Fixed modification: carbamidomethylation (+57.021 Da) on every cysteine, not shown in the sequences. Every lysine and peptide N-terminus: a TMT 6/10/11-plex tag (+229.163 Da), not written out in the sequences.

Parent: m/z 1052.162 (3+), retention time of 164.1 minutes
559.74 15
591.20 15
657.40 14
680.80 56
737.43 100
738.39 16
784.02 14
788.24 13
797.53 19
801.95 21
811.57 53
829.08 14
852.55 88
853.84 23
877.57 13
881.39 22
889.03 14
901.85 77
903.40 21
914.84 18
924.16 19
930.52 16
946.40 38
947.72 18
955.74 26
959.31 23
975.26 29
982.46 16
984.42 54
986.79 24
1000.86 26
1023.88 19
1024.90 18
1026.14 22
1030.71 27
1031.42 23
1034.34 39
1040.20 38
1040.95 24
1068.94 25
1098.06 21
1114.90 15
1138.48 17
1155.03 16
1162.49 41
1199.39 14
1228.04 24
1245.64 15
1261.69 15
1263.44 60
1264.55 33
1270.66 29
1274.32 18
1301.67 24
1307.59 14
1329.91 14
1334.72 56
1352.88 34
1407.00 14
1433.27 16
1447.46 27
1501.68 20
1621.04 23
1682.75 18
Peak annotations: {"y_9": 1162.49, "y_10": 1263.44, "y_11": 1334.72, "y_16^2": 947.72, "y_19^2": 1138.48, "y_23^2": 1407.00, "b_8": 1261.69, "b_9^2": 680.80, "b_10^2": 737.43, "b_11": 1621.04, "b_14^2": 946.40, "b_17^2": 1098.06, "b_19^2": 1228.04, "b_20^2": 1301.67, "b_22^2": 1447.46, "b_12-H2O^2 or a_5": 852.55, "y_10 13C": 1264.55}
Best match: LFEFNEHDVLFTVATDSMEM[Oxidation]YQSR (confidence 85%); alternatively LFEFNEHDVLFTVATDSM[Oxidation]EMYQSR (confidence 15%)
Chemical formula: C137[13C]4H209N32[15N]O45S2
Calculated monoisotopic mass: 3153.4626 Da
Share of listed intensity explained: 38%
Protein match: Trehalase (PAPYR_6111, A0ABQ8UFV5)
Species: Paratrimastix pyriformis
Measured neutral mass: 3153.464 Da

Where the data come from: The sample was taken from Paratrimastix pyriformis. Sample details: material: cells; tmt channels: differential centrifugation subcellular fractions (LOPIT). The peptides come from proteins digested with trypsin. The mass spectrometer used was Orbitrap Fusion, with CID as the fragmentation method. Fragment m/z values are accurate only to about 0.5.